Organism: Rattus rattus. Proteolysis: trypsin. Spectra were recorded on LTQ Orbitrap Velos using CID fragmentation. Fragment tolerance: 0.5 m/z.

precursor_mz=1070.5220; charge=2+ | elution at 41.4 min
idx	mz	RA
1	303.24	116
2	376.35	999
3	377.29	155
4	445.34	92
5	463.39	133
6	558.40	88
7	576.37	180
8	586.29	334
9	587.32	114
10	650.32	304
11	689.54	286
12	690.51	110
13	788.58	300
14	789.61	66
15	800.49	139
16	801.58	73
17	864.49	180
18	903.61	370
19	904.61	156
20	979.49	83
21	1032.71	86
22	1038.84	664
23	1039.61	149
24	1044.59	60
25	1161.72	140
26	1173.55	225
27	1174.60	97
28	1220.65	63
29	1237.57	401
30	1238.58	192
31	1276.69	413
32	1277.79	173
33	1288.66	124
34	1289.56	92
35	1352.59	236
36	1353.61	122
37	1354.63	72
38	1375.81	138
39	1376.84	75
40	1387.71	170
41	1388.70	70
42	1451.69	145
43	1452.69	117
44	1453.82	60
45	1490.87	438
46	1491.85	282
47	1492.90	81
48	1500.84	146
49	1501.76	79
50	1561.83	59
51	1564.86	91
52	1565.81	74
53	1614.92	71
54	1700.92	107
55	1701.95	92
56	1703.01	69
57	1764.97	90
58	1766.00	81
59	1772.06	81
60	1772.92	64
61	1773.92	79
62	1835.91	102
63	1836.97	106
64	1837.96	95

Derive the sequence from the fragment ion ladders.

The 2+ precursor ion, m/z 1070.5220, has neutral mass 2139.029 Da.

y series from the C-terminal end, starting value H2O + H+ (19.018):
y2 303.24: +284.22 = maybe F + H, or H + M(+15.99), or Q + R; order not shown
y? 650.32: +347.08 = residues not identified by this step
y? 864.49: +214.17 = maybe D + V, or L/I + T; order not shown
y? 979.49: +115.00 = D
y? 1237.57: +258.08 = perhaps E + E
y? 1352.59: +115.02 = D
y? 1451.69: +99.10 = V
y? 1564.86: +113.17 = L/I
y? 1764.97: +200.11 = maybe A + E, or L/I + S, or T + V; order not shown
MH+ minus the last y ion: 375.07 = A with the terminal +304.21

b ions in order from the N-terminus, measured from a proton (1.007):
b1 376.35: +375.34 = A with the terminal +304.21
b2 463.39: +87.04 = S
b3 576.37: +112.98 = L/I
b4 689.54: +113.17 = L/I
b5 788.58: +99.04 = V
b6 903.61: +115.03 = D
b7 1032.71: +129.10 = E
b8 1161.72: +129.01 = E
b9 1276.69: +114.97 = D
b10 1375.81: +99.12 = V
b11 1490.87: +115.06 = D
b12 1561.83: +70.96 = A
b14 1837.96: +276.13 = maybe E + F, or E + M(+15.99), or L/I + Y; order not shown
Last b ion to MH+ minus water: 284.07 = maybe F + H, or H + M(+15.99), or Q + R; order not shown

These singly charged ions give only part of the sequence: [iTRAQ8plex]-ASLLVDEEDVDA[276.13 Da][284.22 Da]. Read L as L or I.

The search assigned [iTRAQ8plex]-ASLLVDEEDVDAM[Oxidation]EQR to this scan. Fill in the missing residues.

Gap 276.13 -> M[Oxidation]E (276.078)
Gap 284.22 -> QR (284.160)
Calculated mass 2139.031 Da; observed 2139.029 Da.

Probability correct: 99%
Matched peaks:
- y2, 303.24
- b1, 376.35
- b1 isotope, 377.29
- b2-H2O, 445.34
- b2, 463.39
- b3-H2O, 558.40
- b3, 576.37
- y5, 650.32
- b4, 689.54
- b4 isotope, 690.51
- b5, 788.58
- b5 isotope, 789.61
- y7, 864.49
- b6, 903.61
- b6 isotope, 904.61
- y8, 979.49
- b7, 1032.71
- b8, 1161.72
- y10-NH3, 1220.65
- y10, 1237.57
- y10 isotope, 1238.58
- b9, 1276.69
- b9 isotope, 1277.79
- y11, 1352.59
- y11 isotope, 1353.61
- b10, 1375.81
- b10 isotope, 1376.84
- y12, 1451.69
- y12 isotope, 1452.69
- b11, 1490.87
- b11 isotope, 1491.85
- b12, 1561.83
- y13, 1564.86
- y13 isotope, 1565.81
- y15, 1764.97
- y15 isotope, 1766.00
- b14, 1837.96